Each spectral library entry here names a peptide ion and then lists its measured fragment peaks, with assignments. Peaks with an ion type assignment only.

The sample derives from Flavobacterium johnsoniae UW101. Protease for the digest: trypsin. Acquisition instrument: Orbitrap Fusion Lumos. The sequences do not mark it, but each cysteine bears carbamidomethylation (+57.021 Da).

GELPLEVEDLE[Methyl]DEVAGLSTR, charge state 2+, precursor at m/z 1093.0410
159.075 7 a2
175.118 13 y1
183.148 67 int(LP-CO)
187.070 20 b2
201.122 6 int(LS)
211.107 2 int(EV-H2O)
211.143 58 int(LP)
215.138 2 int(EL-CO)
229.117 5 int(EV)
243.133 8 int(EL)
245.076 4 int(ED)
259.139 3 y2-NH3
276.165 8 y2
282.144 3 b3-H2O
300.155 12 b3
322.175 5 int(ELP-H2O)
324.227 4 int(LPL)
340.185 100 int(ELP)
342.200 2 int(LEV)
344.144 4 int(VED)
346.171 5 y3-NH3
363.197 27 y3
369.212 2 a4
372.175 2 int(DLE[Methyl])
397.207 15 b4
415.181 4 int(DEVA)
439.253 24 int(PLEV)
453.269 11 int(ELPL)
476.280 8 y4
482.295 2 a5
487.202 4 int(DLE[Methyl]D)
510.290 2 b5
533.302 29 y5
568.295 12 int(PLEVE)
604.339 40 y6
611.336 9 a6
621.321 2 b6-H2O
639.334 5 b6
683.321 14 int(PLEVED)
703.406 30 y7
710.403 4 a7
738.400 4 b7
814.439 9 y8-H2O
832.448 73 y8
929.467 3 y9-H2O
947.473 48 y9
1072.521 5 y10-H2O
1090.530 68 y10
1186.594 2 y11-NH3
1203.614 69 y11
1300.628 4 y12-H2O
1301.612 5 y12-NH3
1318.639 63 y12
1429.671 16 y13-H2O
1447.680 87 y13
1546.747 68 y14
1657.779 11 y15-H2O
1675.789 30 y15
1788.874 8 y16
1789.873 10 y16 M+1
1885.923 11 y17
1886.927 14 y17 M+1
How sure: 90%

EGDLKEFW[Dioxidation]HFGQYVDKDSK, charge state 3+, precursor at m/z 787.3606
169.060 21 b2-H2O
186.087 21 int(GQ)
216.133 20 y2-H2O
234.144 100 y2
242.186 18 int(LK)
244.128 39 int(DK)
257.139 18 int(HF-CO)
284.087 74 b3-H2O
285.134 10 int(HF)
292.129 10 int(QY)
302.097 78 b3
331.159 15 y3-H2O
333.153 18 int(FGQ)
349.149 23 int(GQY)
349.170 62 y3
359.155 14 int(DKD)
458.220 12 int(VDKD)
459.254 17 y4-H2O
470.211 11 int(HFGQ)
477.174 14 int(EFW[Dioxidation]-H2O)
477.265 44 y4
495.186 9 int(EFW[Dioxidation])
503.202 18 int(FW[Dioxidation]H)
543.274 10 b5
578.754 13 b9-H2O^2
587.760 11 b9^2
592.291 46 y5
632.243 10 int(EFW[Dioxidation]H)
654.307 27 b6-H2O
672.315 12 b6
691.359 37 y6
744.823 13 b12-H2O^2
781.695 15 precursor-NH3^3
801.377 15 b7-H2O
819.391 10 b7
854.417 29 y7
965.453 14 y8-NH3
973.449 10 y15^2
1019.440 17 b8-H2O
1021.494 10 y9-H2O
1022.474 9 y9-NH3
1037.453 16 b8
1039.499 64 y9
1156.500 11 b9-H2O
1186.565 26 y10
How sure: 90%

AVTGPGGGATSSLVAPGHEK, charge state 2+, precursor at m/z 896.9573
147.112 6 y1
155.080 7 int(GP)
171.111 7 b2
212.102 7 int(GPG)
258.143 8 y2-H2O
269.124 6 int(GPGG)
276.153 6 y2
292.138 12 int(PGH)
340.159 11 int(PGGGA)
363.174 7 int(APGH)
413.211 12 y3
421.181 26 int(PGHE)
549.275 11 y5-H2O
567.286 100 y5
638.322 50 y6
732.867 8 y16^2
733.373 10 y16^2 M+1
737.390 11 y7
937.501 10 y9
1024.532 20 y10
1125.577 18 y11
1253.636 12 y13
1310.663 7 y14
1367.685 13 y15
1464.729 11 y16
How sure: 99%